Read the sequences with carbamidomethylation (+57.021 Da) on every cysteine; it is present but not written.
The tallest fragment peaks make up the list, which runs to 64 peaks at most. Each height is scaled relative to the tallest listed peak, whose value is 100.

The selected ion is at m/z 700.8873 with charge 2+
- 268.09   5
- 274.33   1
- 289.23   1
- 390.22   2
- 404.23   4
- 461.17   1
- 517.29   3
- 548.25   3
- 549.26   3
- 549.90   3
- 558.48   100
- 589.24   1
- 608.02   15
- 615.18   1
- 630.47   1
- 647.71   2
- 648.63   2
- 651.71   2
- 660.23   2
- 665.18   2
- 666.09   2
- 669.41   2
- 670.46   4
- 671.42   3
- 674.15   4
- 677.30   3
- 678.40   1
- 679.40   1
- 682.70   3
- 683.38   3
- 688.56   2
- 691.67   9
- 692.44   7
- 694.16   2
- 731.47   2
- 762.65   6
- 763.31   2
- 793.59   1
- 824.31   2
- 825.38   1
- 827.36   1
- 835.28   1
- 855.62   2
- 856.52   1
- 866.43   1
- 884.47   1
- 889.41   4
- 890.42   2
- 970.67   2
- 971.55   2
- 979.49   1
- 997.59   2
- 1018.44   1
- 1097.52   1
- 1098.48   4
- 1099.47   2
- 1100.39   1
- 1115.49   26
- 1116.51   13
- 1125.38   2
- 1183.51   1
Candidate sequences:
#1 VSVPEGTTILN(+0.98)AAK (0.98)
Chemical formula: C61H105N15O22 | Monoisotopic mass: 1399.7559 Da | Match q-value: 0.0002 | Neutral mass: 1399.760 Da
Peak annotations:
mz,ion
268.09,b(3)-H2O
404.23,y(4)
517.29,y(5)
558.48,y(11)++
608.02,y(12)++
670.46,b(7)
691.67,precursor-H2O++
889.41,y(9)
890.42,y(9) isotope
1098.48,y(11)-NH3
1099.47,y(11)-NH3 isotope
1115.49,y(11)
1116.51,y(11) isotope

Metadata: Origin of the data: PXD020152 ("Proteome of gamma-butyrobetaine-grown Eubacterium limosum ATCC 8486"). The sample material stems from Eubacterium limosum. Sample details: strain: ATCC 8486; genome: CP019962.1; material: cells; treatment: gamma-butyrobetaine as growth substrate; dose: 50 mM; medium: defined anaerobic low salt medium. Protease used: trypsin. The peptides were measured on Orbitrap Fusion. Fragment masses are of low resolution, good to about 0.5 m/z.